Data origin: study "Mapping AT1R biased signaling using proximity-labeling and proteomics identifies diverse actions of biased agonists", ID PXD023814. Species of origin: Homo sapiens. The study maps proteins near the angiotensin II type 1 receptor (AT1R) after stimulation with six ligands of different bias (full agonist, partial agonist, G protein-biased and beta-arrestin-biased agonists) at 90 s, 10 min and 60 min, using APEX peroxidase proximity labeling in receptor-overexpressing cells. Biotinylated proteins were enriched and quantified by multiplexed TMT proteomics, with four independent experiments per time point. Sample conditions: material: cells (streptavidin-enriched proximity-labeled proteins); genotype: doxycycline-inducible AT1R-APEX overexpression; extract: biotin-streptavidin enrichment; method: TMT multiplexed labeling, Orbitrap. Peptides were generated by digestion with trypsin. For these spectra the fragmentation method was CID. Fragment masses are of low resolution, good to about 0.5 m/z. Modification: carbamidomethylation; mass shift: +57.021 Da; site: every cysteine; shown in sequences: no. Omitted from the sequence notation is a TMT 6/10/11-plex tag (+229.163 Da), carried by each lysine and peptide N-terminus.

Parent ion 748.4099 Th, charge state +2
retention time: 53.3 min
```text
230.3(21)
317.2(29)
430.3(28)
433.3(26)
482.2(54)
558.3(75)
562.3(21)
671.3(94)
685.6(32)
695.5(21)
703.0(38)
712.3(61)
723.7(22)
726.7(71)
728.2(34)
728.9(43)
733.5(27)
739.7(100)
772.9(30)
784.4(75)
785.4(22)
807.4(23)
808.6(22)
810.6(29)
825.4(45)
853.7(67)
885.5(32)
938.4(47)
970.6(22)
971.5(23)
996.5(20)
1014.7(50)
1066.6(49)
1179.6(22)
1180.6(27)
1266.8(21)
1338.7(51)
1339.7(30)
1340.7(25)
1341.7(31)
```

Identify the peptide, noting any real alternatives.
SLQLITECFR - 0.99

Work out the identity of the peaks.
m/z 317.2: b1
m/z 430.3: b2
m/z 482.2: y3
m/z 558.3: b3
m/z 671.3: b4
m/z 712.3: y5
m/z 739.7: precursor-H2O^2
m/z 784.4: b5
m/z 785.4: b5+i
m/z 807.4: y6-H2O
m/z 825.4: y6
m/z 885.5: b6
m/z 938.4: y7
m/z 996.5: b7-H2O
m/z 1014.7: b7
m/z 1066.6: y8
m/z 1179.6: y9

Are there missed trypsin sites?
Missed sites: 0.